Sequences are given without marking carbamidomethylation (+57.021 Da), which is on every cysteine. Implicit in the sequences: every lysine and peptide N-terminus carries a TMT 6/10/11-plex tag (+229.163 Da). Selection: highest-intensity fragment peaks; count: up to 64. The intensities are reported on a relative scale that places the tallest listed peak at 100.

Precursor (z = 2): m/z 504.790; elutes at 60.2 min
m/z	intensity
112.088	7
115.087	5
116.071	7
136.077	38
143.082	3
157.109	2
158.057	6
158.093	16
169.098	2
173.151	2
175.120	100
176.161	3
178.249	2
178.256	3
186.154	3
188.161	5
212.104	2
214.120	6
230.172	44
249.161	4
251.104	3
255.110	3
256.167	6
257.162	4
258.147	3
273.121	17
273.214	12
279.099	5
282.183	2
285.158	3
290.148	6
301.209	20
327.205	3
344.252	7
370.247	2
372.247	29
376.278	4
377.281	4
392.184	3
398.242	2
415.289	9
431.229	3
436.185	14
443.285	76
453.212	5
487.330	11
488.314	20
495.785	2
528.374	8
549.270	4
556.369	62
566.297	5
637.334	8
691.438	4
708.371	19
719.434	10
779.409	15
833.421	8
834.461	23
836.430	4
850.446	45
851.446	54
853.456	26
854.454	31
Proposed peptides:
#1 AAALYDR	99%
Modified residues: only the fixed ones
Formula: C42[13C]4H74N11[15N]O13
Calculated monoisotopic mass: 1007.5603 Da
Cleavages seen: 6 of 6
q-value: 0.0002
Neutral mass: 1007.565 Da
Annotated peaks: 175.120 = y1, 290.148 = y2, 453.212 = y3, 566.297 = y4, 637.334 = y5, 708.371 = y6, 301.209 = b1, 372.247 = b2, 443.285 = b3, 556.369 = b4, 719.434 = b5, 834.461 = b6, 157.109 = y1-H2O, 158.093 = y1-NH3, 273.121 = y2-NH3, 436.185 = y3-NH3, 549.270 = y4-NH3, 273.214 = a1, 344.252 = a2, 415.289 = a3, 528.374 = a4, 691.438 = a5, 495.785 = p-H2O++, 115.087 = internal AA-CO, 143.082 = internal AA, 251.104 = internal YD-CO, 256.167 = internal AAL, 279.099 = internal YD, 392.184 = internal LYD, 112.088 = Imm-R-NH3, 136.077 = Imm-Y, 230.172 = cleaved tag

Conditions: Taxon: Desulfitobacterium hafniense DCB-2. Sample conditions: strain: DCB-2; material: cells; extract: OFF-Gel peptide fraction; fraction: 07. Proteins were cut into peptides with trypsin. The instrument was Orbitrap Fusion Lumos, and the fragmentation method was HCD.